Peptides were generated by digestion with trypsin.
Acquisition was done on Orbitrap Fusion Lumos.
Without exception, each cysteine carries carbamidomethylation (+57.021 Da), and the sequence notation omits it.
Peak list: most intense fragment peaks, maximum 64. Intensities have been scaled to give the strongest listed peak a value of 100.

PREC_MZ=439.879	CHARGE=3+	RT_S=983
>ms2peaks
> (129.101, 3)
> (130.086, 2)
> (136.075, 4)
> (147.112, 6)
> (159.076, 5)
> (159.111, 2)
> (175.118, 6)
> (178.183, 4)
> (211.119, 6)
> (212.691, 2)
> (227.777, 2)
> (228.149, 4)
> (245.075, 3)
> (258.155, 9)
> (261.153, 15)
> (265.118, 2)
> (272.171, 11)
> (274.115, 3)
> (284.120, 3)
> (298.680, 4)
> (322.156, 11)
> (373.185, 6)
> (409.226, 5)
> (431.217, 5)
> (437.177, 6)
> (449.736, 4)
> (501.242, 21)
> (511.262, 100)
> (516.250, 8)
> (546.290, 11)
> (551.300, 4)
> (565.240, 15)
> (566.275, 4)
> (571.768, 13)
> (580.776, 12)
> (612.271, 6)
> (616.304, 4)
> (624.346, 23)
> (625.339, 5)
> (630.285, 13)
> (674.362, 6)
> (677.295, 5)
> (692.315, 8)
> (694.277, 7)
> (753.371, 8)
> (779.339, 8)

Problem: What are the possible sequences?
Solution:
#1 ARPADIEQDM[+15.9949]R - near certain

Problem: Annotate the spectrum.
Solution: [(175.118, "y1"), (211.119, "b2-NH3"), (228.149, "b2"), (258.155, "y2-CH4SO"), (274.115, "y4-H2O^2"), (322.156, "y2"), (373.185, "y3-CH4SO"), (437.177, "y3"), (501.242, "y4-CH4SO"), (511.262, "b5"), (565.240, "y4"), (624.346, "b6"), (630.285, "y5-CH4SO"), (694.277, "y5")]

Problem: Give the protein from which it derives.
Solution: Protein hu-li tai shao (hts, Q02645), residues 25 to 35.